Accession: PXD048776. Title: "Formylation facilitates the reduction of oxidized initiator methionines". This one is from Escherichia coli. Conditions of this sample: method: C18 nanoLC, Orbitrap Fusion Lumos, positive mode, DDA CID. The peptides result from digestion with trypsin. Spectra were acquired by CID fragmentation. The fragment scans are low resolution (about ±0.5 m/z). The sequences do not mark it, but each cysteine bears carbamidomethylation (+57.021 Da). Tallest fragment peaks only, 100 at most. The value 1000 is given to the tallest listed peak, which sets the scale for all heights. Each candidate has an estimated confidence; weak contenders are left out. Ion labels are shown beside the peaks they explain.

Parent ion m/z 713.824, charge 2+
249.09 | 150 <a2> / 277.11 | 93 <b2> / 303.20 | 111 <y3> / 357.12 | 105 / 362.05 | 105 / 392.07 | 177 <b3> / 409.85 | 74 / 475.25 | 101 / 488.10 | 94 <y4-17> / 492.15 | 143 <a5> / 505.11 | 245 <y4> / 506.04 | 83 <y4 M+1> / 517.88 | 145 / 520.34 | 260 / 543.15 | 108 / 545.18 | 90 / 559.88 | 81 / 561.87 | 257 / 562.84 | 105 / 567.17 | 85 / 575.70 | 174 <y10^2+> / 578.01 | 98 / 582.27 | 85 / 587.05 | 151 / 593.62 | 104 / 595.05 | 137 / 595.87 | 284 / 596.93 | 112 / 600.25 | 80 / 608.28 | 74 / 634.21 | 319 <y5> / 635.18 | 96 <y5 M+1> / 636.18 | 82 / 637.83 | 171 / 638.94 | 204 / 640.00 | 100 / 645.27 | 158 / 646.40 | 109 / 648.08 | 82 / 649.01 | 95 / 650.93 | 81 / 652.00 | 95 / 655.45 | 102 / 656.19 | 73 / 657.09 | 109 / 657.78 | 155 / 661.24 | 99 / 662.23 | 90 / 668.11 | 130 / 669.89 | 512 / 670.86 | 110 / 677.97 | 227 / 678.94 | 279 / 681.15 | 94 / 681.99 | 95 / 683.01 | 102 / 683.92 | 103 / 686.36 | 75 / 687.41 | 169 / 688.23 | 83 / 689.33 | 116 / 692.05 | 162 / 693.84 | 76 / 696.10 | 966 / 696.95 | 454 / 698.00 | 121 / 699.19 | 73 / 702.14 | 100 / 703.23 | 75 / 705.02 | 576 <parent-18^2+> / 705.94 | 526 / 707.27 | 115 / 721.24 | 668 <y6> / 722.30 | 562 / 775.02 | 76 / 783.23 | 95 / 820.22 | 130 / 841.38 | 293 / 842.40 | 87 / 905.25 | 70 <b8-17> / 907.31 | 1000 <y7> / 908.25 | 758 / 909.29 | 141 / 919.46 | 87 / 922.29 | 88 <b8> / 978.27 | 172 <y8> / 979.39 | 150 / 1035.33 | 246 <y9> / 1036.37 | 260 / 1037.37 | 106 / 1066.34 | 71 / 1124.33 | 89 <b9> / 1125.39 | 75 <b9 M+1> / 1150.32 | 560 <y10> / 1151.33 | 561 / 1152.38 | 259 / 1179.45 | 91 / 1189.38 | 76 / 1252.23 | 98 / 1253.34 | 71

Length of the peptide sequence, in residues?
Its length is 12 residues.

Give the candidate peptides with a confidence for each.
LYDGAWSEW[Oxidation]GAR
ID confidence: probable